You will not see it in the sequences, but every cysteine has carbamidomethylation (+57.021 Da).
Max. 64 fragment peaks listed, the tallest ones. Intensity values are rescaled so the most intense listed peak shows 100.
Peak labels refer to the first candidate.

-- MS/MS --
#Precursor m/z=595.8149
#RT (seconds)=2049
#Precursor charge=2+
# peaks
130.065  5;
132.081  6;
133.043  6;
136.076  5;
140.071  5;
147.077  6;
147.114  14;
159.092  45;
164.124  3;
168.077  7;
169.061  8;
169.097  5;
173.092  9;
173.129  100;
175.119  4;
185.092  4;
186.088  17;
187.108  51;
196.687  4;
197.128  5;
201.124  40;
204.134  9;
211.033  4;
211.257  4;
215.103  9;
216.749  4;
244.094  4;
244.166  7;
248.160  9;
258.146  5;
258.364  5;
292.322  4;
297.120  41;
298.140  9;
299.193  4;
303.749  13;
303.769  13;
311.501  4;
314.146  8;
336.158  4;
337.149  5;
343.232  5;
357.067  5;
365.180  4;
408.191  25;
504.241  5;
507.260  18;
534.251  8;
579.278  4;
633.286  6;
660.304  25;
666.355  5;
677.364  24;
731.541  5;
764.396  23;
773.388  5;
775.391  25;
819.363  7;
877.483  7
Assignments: y1 +K = 147.11 | y2 +T = 248.16 | y3 +C = 408.19 | y4 +V = 507.26 | y6 +GI = 677.36 | y7 +S = 764.40 | y8 +L = 877.48 | b2 +QG = 186.09 | b3 +Q = 314.15 | b2-H2O = 168.08 | b2-NH3 = 169.06 | b3-NH3 = 297.12 | b7-H2O = 666.36 | int. LSG = 258.15 | imm. C(cam) = 133.04
Putative peptide: QGQLSGIVCTK (high)
Theoretical neutral mass: 1189.6125 Da
Share of listed intensity explained: 30%
Protein match: Fibrillin-1 (FBN1, F7CKI7)
Protein positions: 196-206
Measured neutral mass: 1189.615 Da
Peptide ends: one end was not made by the enzyme

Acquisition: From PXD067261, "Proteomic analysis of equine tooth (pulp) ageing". Source species: Equus caballus. The sample: material: dental pulp of cheek tooth; extract: guanidine hydrochloride extract. The protein sample was treated with trypsin for digestion. Acquisition was done on Q Exactive HF.